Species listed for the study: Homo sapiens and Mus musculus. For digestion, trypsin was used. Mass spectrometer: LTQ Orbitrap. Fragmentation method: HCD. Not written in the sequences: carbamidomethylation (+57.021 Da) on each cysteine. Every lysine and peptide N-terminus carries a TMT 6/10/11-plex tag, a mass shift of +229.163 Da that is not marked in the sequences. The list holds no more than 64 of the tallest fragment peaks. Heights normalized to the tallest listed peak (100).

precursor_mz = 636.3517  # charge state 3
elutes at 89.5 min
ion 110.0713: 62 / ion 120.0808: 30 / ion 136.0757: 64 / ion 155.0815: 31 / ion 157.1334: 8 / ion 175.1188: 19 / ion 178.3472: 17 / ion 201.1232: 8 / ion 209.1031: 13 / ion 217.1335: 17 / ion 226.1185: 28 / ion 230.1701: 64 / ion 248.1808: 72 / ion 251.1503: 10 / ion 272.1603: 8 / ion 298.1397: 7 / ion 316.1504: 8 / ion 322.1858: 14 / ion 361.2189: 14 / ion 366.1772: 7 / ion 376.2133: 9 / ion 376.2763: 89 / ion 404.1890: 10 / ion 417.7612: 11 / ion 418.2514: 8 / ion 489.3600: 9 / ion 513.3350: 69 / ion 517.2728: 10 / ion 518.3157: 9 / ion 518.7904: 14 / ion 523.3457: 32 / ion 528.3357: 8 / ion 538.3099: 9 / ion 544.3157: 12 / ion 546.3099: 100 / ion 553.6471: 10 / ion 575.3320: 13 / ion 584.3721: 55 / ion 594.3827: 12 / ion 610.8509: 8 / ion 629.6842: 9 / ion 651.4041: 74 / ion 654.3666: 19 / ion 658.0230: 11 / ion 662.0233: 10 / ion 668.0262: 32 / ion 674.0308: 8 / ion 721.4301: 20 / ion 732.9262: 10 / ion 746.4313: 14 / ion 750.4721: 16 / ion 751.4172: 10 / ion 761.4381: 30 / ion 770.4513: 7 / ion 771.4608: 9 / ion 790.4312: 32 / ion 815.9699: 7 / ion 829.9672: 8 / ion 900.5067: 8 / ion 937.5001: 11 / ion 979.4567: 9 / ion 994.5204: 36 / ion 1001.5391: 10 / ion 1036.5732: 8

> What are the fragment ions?
376.2763 (y1 +K), 523.3457 (y2 +F), 594.3827 (y3 +A), 651.4041 (y4 +G), 750.4721 (y5 +V), 418.2514 (b2 +ST), 546.3099 (b3 +Q), 790.4312 (b5 +PF), 937.5001 (b6 +F), 994.5204 (b7 +G), 518.3157 (a3), 120.0808 (immonium F), 136.0757 (immonium Y), 230.1701 (whole tag)

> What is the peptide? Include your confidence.
STQPFFGYVGAFK
Est. probability: 99%

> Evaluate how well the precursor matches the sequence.
Expected m/z 636.3538; deviation -3.2 ppm.